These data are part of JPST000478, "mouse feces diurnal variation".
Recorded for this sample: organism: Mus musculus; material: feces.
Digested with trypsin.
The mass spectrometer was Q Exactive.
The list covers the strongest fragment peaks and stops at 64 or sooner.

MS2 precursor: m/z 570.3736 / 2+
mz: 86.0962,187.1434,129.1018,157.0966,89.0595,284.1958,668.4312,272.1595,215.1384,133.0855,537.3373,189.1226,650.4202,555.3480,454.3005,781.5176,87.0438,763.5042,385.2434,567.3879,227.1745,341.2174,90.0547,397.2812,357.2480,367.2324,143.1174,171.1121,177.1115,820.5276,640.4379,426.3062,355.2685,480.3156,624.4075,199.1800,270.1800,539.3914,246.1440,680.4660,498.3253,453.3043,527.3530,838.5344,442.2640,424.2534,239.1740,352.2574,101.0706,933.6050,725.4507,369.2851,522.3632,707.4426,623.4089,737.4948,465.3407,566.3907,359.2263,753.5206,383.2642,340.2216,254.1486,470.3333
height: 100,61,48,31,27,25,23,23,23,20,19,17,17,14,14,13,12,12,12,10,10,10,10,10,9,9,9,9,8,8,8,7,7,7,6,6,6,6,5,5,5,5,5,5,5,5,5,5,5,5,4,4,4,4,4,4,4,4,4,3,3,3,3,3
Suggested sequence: TLGILGILLGVA (confident)
Modified residues: none | Formula: C54H98N12O14 | Monoisotopic mass: 1138.7325 Da | Bonds covered: 10 of 11 | Neutral mass: 1138.733 Da | Termini: one end was not made by the enzyme
Fragment annotation:
m/z 90.0547: y1
m/z 189.1226: y2
m/z 246.1440: y3
m/z 359.2263: y4
m/z 215.1384: b2
m/z 272.1595: b3
m/z 385.2434: b4
m/z 498.3253: b5
m/z 555.3480: b6
m/z 668.4312: b7
m/z 781.5176: b8
m/z 171.1121: y2-H2O
m/z 341.2174: y4-H2O
m/z 254.1486: b3-H2O
m/z 367.2324: b4-H2O
m/z 480.3156: b5-H2O
m/z 537.3373: b6-H2O
m/z 650.4202: b7-H2O
m/z 763.5042: b8-H2O
m/z 933.6050: b10-H2O
m/z 187.1434: a2
m/z 357.2480: a4
m/z 470.3333: a5
m/z 527.3530: a6
m/z 640.4379: a7
m/z 753.5206: a8
m/z 129.1018: internal GV-CO
m/z 157.0966: internal GV
m/z 199.1800: internal IL-CO
m/z 227.1745: internal IL
m/z 270.1800: internal LGV
m/z 284.1958: internal LGI
m/z 383.2642: internal LLGV
m/z 397.2812: internal LGIL
m/z 86.0962: imm. L/I